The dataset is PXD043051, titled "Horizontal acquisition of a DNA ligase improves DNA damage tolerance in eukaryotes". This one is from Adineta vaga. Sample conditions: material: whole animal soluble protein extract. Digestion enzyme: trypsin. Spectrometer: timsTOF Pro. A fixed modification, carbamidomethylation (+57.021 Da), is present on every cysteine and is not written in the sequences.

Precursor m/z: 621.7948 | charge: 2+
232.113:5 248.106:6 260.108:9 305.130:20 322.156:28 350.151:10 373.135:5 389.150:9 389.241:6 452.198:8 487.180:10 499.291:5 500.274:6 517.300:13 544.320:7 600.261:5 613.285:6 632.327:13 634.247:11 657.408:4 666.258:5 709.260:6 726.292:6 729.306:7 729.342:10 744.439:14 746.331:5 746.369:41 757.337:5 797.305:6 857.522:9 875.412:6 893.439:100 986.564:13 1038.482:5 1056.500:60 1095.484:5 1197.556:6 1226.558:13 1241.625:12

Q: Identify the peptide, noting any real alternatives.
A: WYFNDQELK
Confidence: 99%
Alternatives: none

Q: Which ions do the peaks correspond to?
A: 893.439 y7; 1056.500 y8; 746.369 y6; 322.156 a2; 632.327 y5; 517.300 y4; 487.180 internal-NDQE; 729.342 y6-NH3; 350.151 b2; 613.285 parent-NH3++; 709.260 b5-NH3; 500.274 y4-NH3; 726.292 b5; 389.241 y3; 499.291 y4-H2O; 373.135 internal-DQE